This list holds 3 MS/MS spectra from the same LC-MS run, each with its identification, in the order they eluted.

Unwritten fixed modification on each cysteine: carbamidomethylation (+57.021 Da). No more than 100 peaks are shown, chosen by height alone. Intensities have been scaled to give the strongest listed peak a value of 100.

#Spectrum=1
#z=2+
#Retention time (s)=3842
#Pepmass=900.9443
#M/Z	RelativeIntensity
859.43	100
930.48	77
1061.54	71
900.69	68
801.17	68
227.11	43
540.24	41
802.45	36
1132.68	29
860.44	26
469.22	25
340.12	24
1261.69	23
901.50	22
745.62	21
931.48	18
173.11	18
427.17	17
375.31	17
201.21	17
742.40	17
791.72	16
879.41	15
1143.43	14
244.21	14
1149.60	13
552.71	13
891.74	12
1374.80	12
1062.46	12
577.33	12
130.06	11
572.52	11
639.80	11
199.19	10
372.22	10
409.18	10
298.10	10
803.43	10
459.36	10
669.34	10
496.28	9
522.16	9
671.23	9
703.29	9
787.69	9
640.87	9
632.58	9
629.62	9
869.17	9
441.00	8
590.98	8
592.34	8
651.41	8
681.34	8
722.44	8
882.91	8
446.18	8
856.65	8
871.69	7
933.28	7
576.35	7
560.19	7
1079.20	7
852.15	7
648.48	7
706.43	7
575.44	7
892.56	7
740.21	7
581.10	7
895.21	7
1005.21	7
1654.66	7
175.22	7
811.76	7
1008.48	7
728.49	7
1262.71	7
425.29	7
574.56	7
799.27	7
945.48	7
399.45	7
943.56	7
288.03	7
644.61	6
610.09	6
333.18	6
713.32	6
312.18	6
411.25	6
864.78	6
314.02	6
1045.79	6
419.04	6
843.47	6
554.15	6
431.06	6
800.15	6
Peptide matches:
#1 VTPEIEAMAGGPASDLSR	99%
Ions assigned:
y1	175.22
y3	375.31
y5	577.33
y6	648.48
y7	745.62
y8	802.45
y9	859.43
y10	930.48
y11	1061.54
y12	1132.68
y13	1261.69
y14	1374.80
y16^2+	801.17
b2	201.21
b3	298.10
b4	427.17
b5	540.24
b6	669.34
y2-H2O	244.21
y7-NH3	728.49
b4-H2O	409.18
b6-H2O	651.41
b7-H2O	722.44
a2	173.11
a8	843.47
y8 iso1	803.43
y9 iso1	860.44
y10 iso1	931.48
y11 iso1	1062.46
y13 iso1	1262.71

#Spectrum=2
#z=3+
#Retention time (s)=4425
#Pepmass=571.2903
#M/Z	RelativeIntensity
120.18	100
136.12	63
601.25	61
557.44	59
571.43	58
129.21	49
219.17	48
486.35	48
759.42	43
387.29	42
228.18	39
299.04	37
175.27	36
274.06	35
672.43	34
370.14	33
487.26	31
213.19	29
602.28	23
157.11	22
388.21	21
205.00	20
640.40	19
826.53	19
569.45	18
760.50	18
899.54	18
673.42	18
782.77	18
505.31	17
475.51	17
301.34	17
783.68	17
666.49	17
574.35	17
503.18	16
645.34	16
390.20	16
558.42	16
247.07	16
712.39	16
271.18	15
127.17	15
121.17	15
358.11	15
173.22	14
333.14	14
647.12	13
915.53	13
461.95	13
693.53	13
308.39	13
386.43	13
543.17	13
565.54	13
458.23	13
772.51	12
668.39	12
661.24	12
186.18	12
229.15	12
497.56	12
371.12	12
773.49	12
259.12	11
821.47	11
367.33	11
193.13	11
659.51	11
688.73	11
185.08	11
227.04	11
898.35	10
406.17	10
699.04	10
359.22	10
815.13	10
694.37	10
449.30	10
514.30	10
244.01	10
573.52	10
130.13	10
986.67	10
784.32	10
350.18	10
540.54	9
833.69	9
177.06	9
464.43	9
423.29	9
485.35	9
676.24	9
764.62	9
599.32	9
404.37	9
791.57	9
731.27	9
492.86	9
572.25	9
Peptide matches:
#1 VFEEVEGYSDAVLVR	99%
Ions assigned:
y1	175.27
y2	274.06
y3	387.29
y4	486.35
y5	557.44
y6	672.43
y7	759.42
y8^2+	461.95
b2	247.07
b4	505.31
y1-H2O	157.11
a2	219.17
immonium F	120.18
immonium Y	136.12
y5 iso1	558.42
y6 iso1	673.42
y7 iso1	760.50

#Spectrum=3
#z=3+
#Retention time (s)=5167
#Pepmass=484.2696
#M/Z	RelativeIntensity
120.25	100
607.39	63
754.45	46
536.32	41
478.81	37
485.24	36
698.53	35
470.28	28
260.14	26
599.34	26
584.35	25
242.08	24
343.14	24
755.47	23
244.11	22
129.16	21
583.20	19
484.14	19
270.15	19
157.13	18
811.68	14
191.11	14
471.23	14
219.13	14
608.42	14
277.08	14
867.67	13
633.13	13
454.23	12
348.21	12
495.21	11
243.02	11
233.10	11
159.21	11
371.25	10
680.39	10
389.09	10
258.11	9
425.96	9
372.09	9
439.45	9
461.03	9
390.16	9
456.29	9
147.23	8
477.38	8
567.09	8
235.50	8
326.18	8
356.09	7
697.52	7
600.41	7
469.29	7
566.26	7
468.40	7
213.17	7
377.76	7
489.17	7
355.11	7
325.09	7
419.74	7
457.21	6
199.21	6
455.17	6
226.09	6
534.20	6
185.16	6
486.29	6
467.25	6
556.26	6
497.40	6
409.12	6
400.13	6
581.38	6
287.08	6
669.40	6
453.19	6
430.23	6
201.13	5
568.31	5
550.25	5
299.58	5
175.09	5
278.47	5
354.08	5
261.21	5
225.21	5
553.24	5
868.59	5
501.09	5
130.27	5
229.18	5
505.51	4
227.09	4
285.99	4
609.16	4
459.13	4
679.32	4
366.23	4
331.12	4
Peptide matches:
#1 IQNEVLFAFELK	99%
Ions assigned:
y1	147.23
y2	260.14
y4	536.32
y5	607.39
y6	754.45
y6^2+	377.76
b2	242.08
b5	584.35
y3-H2O	371.25
b4-H2O	467.25
b5-H2O	566.26
immonium F	120.25
y5 iso1	608.42
y6 iso1	755.47

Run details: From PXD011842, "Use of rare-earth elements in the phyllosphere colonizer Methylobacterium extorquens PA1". The material is from Methylorubrum extorquens PA1. Proteins were proteolysed with trypsin. MS/MS on Orbitrap Fusion, fragmentation by HCD. Fragments were measured at unit resolution, so match them within 0.5 m/z.